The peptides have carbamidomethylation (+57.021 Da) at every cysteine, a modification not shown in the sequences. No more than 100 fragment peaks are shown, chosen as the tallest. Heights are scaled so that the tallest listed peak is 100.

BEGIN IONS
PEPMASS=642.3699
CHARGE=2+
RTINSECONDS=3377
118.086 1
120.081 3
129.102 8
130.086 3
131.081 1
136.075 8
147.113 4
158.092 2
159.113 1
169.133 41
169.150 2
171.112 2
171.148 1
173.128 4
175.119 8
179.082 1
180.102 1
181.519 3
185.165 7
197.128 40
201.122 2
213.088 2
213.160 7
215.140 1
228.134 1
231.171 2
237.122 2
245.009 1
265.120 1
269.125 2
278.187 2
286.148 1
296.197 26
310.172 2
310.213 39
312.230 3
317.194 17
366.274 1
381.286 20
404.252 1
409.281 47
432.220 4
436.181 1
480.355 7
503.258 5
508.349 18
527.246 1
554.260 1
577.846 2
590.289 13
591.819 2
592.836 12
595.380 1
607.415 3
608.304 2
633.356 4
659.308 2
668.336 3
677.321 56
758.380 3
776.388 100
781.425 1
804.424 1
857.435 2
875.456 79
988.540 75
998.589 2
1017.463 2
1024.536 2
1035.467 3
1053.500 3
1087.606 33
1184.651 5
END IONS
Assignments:
y1 +R 175.119
y3 +AA 317.194
y4 +D 432.220
y5 +A 503.258
y6 +S 590.289
y7 +S 677.321
y8 +V 776.388
y9 +V 875.456
y10 +L 988.540
y11 +V 1087.606
y12++ +P 592.836
b2 +VP 197.128
b3 +V 296.197
b4 +L 409.281
b5 +V 508.349
b6 +V 607.415
y1-NH3 158.092
y7-H2O 659.308
y8-H2O 758.380
b3-H2O 278.187
a2 169.133
a4 381.286
a5 480.355
int. VL-CO 185.165
int. VL 213.160
int. PVL 310.213
int. VLV 312.230
int. PVLVVS 595.380
Possible sequences:
1. VPVLVVSSADAAR (0.99)
Mods: none | Formula: C56H98N16O18 | Monoisotopic mass: 1282.7245 Da | Explained intensity: 87% | Backbone bonds with an ion: 11 of 12 | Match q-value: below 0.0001 | Order not shown by the fragments: none

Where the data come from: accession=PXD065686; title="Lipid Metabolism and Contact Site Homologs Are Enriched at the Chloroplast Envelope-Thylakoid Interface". organism=Lathyrus oleraceus. Sample conditions: material: chloroplast membrane fraction; extract: sucrose gradient membrane fraction, in-gel tryptic digest. Digested with trypsin. Measurements were performed with Orbitrap Eclipse as the instrument.